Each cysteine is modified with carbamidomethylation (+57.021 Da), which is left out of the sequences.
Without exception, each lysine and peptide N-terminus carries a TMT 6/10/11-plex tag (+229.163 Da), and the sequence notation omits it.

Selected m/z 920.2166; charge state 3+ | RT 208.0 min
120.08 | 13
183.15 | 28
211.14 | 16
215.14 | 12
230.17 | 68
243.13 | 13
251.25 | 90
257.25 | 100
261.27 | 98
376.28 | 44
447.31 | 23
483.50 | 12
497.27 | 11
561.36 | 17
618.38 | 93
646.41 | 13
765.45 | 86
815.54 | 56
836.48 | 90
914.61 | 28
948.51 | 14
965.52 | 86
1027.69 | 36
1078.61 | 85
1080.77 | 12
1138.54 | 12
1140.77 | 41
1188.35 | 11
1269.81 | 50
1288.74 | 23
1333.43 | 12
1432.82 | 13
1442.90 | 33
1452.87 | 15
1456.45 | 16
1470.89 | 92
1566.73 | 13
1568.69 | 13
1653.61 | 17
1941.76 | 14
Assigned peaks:
- F immonium, 120.08
- int. PL-CO, 183.15
- int. PL, 211.14
- int. LE-CO, 215.14
- whole tag, 230.17
- int. LE, 243.13
- y1, 376.28
- y2, 447.31
- y3, 561.36
- y4, 618.38
- y5, 765.45
- b3, 815.54
- y6, 836.48
- b4, 914.61
- y7, 965.52
- b5, 1027.69
- y8, 1078.61
- b6, 1140.77
- b7, 1269.81
- y10, 1288.74
- a9, 1442.90
- b9-H2O, 1452.87
- b9, 1470.89
Assignment: IKDVILESNPLLEAFGNAK
ID confidence: very strong
Error: +1.1 ppm
Cleavages seen: 14 of 18
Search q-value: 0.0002
Protein match: Myosin I (MGAL_10B069192, A0A8B6C3L8)
Residues: 153-171
Organism: Mytilus galloprovincialis
Neutral mass: 2757.628 Da

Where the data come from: Material from Mytilus galloprovincialis was analysed. Recorded for this sample: run type: fraction series; material: gills; mixed conditions: control, solvent control (acetone) and TDCPP 10 µg/L at 7 and 28 days; extract: high pH reversed-phase peptide fraction; fraction: fraction 7. The peptides result from digestion with trypsin. Mass spectrometer used: LTQ Orbitrap Elite.